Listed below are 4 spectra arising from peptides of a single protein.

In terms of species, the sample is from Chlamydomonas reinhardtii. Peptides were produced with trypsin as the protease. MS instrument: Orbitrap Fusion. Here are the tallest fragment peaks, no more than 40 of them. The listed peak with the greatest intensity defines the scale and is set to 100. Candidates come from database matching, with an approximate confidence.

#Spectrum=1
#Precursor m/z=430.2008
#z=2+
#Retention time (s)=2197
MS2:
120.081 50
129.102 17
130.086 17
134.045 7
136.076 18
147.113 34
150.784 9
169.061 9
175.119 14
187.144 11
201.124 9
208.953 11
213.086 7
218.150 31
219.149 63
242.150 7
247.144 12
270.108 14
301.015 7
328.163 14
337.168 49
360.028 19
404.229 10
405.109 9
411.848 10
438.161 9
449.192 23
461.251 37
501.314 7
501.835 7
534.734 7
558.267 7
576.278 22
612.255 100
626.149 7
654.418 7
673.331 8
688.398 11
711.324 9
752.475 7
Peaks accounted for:
y1: 147.113
y2: 218.150
y3: 404.229
y4: 461.251
y5: 576.278
y6: 673.331
y6²⁺: 337.168
y1-H2O: 129.102
y1-NH3: 130.086
y2-NH3: 201.124
y5-H2O: 558.267
y6-H2O²⁺: 328.163
b2-H2O: 169.061
b5-H2O: 438.161
GPD internal: 270.108
Hits:
* EGPDGWAK, probability 0.99

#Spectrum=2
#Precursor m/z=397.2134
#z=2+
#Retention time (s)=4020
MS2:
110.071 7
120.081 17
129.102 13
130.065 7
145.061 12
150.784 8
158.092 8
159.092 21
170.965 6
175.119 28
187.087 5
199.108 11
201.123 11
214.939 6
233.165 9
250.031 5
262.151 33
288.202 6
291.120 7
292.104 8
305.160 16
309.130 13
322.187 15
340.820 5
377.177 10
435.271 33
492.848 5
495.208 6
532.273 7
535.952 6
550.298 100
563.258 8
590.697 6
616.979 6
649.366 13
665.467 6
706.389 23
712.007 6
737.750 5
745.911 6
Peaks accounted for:
y1: 175.119
y2: 322.187
y3: 435.271
y4: 550.298
y5: 649.366
y6: 706.389
b2: 145.061
y1-NH3: 158.092
y2-NH3: 305.160
imm F: 120.081
Hits:
* SGVDIFR, probability 0.99

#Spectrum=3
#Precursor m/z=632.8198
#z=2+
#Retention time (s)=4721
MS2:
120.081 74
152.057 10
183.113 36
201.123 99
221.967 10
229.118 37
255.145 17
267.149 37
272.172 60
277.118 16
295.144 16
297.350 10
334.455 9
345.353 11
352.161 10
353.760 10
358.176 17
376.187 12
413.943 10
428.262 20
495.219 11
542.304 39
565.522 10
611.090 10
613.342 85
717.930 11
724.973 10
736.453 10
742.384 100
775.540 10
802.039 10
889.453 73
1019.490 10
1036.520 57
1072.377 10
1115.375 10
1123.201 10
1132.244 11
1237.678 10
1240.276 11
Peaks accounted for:
y2: 272.172
y4: 428.262
y5: 542.304
y6: 613.342
y7: 742.384
y8: 889.453
y9: 1036.520
b2: 229.118
b3: 376.187
y2-NH3: 255.145
y9-NH3: 1019.490
b3-H2O: 358.176
a2: 201.123
FF-CO internal: 267.149
FE internal: 277.118
FF internal: 295.144
imm F: 120.081
Hits:
* EVFFEANGVPR, probability 0.99

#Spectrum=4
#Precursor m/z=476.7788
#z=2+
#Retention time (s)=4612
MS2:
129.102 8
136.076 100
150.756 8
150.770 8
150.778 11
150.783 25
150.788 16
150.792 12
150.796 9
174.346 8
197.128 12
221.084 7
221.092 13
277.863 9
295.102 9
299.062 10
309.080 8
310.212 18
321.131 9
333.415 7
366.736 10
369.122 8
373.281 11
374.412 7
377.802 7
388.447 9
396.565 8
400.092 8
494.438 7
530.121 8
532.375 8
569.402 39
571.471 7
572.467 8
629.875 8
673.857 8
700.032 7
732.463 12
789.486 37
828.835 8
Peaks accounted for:
y3: 373.281
y5: 569.402
y6: 732.463
y6²⁺: 366.736
y7: 789.486
b2: 221.092
y1-H2O: 129.102
PV internal: 197.128
PVI internal: 310.212
imm Y: 136.076
Hits:
* YGYPVILK, probability 0.99

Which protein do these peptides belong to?
Uncharacterized protein (CHLRE_06g258700v5, A0A2K3DMK8).

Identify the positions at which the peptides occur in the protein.
YGYPVILK (91-98), EGPDGWAK (280-287), SGVDIFR (401-407), EVFFEANGVPR (806-816).

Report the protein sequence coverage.
Residues covered: 34; residues in the protein: 946; coverage: 4%.